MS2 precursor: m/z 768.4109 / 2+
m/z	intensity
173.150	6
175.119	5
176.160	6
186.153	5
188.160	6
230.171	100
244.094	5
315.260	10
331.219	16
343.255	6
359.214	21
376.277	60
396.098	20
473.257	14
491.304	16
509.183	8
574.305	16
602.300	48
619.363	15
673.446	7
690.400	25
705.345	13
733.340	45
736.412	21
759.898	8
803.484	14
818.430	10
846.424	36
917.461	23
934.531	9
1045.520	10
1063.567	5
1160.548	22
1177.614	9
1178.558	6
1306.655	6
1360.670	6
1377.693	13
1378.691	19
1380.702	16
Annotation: 376.277 = y1 | 491.304 = y2 | 619.363 = y3 | 690.400 = y4 | 803.484 = y5 | 934.531 = y6 | 1063.567 = y7 | 1177.614 = y8 | 359.214 = b1 | 473.257 = b2 | 602.300 = b3 | 733.340 = b4 | 846.424 = b5 | 917.461 = b6 | 1045.520 = b7 | 1160.548 = b8 | 331.219 = a1 | 574.305 = a3 | 705.345 = a4 | 818.430 = a5 | 759.898 = precursor-NH3 2+ | 244.094 = int(NE) | 230.171 = whole tag
Possible peptides:
#1 [TMT6plex]-ENEMLAQDK[TMT6plex]	99%
Calculated monoisotopic mass: 1534.8067 Da
Precursor error: +0.4 ppm
Bonds covered: 8 of 8
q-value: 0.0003
From protein: Heat shock protein homolog SSE1 (SSE1, P32589)
Neutral mass: 1534.807 Da
Order not fixed by the main ion series: none

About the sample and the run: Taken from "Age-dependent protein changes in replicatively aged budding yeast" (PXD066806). The specimen is from Saccharomyces cerevisiae. Conditions of this sample: strain: BY4743 (diploid); material: isolated nuclei. The protease here was trypsin. Tandem mass spectra were obtained on Q Exactive.